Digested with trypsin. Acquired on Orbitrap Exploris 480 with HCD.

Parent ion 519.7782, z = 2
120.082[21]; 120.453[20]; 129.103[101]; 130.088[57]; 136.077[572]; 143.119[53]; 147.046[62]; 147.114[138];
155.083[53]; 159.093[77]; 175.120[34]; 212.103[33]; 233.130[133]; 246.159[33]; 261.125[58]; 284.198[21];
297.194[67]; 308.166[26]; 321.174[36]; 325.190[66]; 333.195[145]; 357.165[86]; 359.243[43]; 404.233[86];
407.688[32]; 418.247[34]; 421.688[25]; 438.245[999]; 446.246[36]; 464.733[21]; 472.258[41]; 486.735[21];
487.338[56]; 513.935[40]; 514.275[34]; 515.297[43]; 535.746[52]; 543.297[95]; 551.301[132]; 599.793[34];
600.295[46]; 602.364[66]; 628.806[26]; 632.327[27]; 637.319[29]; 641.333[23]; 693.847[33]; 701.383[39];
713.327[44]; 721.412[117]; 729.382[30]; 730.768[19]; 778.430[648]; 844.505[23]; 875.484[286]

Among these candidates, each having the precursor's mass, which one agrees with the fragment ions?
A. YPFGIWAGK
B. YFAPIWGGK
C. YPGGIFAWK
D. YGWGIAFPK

Result: C, YPGGIFAWK. b and y ions with a match: 5 for A, 3 for B, 9 for C and 3 for D.

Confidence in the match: near certain
Ion assignments:
y1 147.114
y2 333.195
y3 404.233
y4 551.301
y6 721.412
y7 778.430
y8 875.484
y8²⁺ 438.245
b2 261.125
y1-H2O 129.103
y1-NH3 130.088
a2 233.130
int PG 155.083
int PGG 212.103
int PGGI 325.190
int PGGIF 472.258
int PGGIFA 543.297
immonium F 120.082
immonium Y 136.077
immonium W 159.093